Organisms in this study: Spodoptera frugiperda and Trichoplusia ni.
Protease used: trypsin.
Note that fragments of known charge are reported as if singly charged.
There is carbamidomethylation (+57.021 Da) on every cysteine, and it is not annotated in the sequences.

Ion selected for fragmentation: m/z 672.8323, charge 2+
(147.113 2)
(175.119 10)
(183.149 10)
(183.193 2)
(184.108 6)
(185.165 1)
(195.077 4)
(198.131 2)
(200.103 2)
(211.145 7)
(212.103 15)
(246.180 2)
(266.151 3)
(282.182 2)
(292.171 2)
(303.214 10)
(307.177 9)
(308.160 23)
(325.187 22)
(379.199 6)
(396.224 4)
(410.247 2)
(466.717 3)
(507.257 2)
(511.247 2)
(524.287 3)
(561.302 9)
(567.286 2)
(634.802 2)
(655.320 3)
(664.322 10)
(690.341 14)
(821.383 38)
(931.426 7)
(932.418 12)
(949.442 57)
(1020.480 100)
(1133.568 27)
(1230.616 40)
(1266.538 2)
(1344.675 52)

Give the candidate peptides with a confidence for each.
NPLAQMEEEKR - 0.99

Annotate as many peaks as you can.
1020.480 (y8) | 949.442 (y7) | 1230.616 (y10) | 821.383 (y6) | 1133.568 (y9) | 308.160 (b3-NH3) | 325.187 (b3) | 212.103 (b2) | 690.341 (y5) | 932.418 (y7-NH3) | 183.149 (internal-PL-CO) | 303.214 (y2) | 175.119 (y1) | 664.322 (p-NH3²⁺) | 561.302 (y4) | 307.177 (b3-H2O) | 931.426 (y7-H2O) | 211.145 (internal-PL) | 379.199 (b4-NH3) | 184.108 (a2) | 396.224 (b4) | 195.077 (b2-NH3) | 655.320 (b6) | 524.287 (b5) | 466.717 (y7-NH3²⁺) | 282.182 (internal-PLA) | 567.286 (y9²⁺) | 200.103 (internal-AQ) | 507.257 (b5-NH3)

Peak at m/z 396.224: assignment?
The m/z 396.224 peak is b4, meaning the first 4 residues (NPLA), charge 1+.